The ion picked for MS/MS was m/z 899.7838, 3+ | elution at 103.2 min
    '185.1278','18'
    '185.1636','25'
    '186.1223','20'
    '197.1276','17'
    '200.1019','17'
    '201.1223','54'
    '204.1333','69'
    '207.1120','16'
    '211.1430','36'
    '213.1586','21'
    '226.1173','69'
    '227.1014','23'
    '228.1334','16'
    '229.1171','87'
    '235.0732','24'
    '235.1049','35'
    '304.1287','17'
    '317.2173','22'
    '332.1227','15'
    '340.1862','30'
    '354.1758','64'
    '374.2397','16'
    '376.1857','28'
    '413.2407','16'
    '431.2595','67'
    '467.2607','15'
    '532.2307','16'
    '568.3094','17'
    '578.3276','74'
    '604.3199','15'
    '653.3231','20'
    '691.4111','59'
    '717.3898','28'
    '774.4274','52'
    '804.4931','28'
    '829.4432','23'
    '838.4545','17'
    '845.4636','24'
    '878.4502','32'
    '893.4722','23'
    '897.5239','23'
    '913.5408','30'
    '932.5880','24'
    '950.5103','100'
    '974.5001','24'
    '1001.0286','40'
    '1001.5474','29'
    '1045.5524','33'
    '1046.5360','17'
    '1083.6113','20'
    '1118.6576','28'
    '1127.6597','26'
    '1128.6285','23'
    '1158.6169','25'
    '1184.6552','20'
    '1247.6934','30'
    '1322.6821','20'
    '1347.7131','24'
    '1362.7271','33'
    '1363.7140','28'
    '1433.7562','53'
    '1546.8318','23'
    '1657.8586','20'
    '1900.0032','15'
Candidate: LDFSSM[Oxidation]TPQQLADEGEKIIFGGIGK
Est. probability: 0.99
Modifications: oxidation on M6
Precursor error: -2.7 ppm
Intensity explained: 65%
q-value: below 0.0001
Protein: Putative dihem cytochrome c (NITMOv2_3642, A0A0K2GGR8)
Location: 130-154
Residues whose order the peaks leave open: L1-D2, S4-M6, P8-Q10, G15-E16, G24-K25
Fragment ions: 204.1333 -> y2 | 317.2173 -> y3 | 374.2397 -> y4 | 431.2595 -> y5 | 578.3276 -> y6 | 691.4111 -> y7 | 804.4931 -> y8 | 932.5880 -> y9 | 1118.6576 -> y11 | 1247.6934 -> y12 | 1362.7271 -> y13 | 1433.7562 -> y14 | 717.3898 -> y14 2+ | 1546.8318 -> y15 | 1900.0032 -> y18 | 950.5103 -> y18 2+ | 1001.0286 -> y19 2+ | 229.1171 -> b2 | 376.1857 -> b3 | 186.1223 -> y2-H2O | 1657.8586 -> y16-NH3 | 829.4432 -> y16-NH3 2+ | 893.4722 -> y17-NH3 2+ | 201.1223 -> a2 | 878.4502 -> precursor-CH4SO 3+ | 185.1278 -> LA internal | 207.1120 -> FS-CO internal | 226.1173 -> PQ internal | 228.1334 -> GGI internal | 235.0732 -> SM[Oxidation] internal | 235.1049 -> FS internal | 354.1758 -> PQQ internal | 467.2607 -> PQQL internal | 653.3231 -> PQQLAD internal

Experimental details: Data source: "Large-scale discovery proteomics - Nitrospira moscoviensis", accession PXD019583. The sample was sourced from Nitrospira moscoviensis. Conditions of this sample: run type: fraction series; strain: M-1; genome: NZ_CP011801.1; material: cells; medium: NOB mineral salts medium with nitrite; setting: membrane bioreactor, steady state; extract: soluble protein fraction, high pH reversed-phase fractionated; fraction: high pH fraction 8. The proteins had been digested by trypsin. MS instrument: Q Exactive.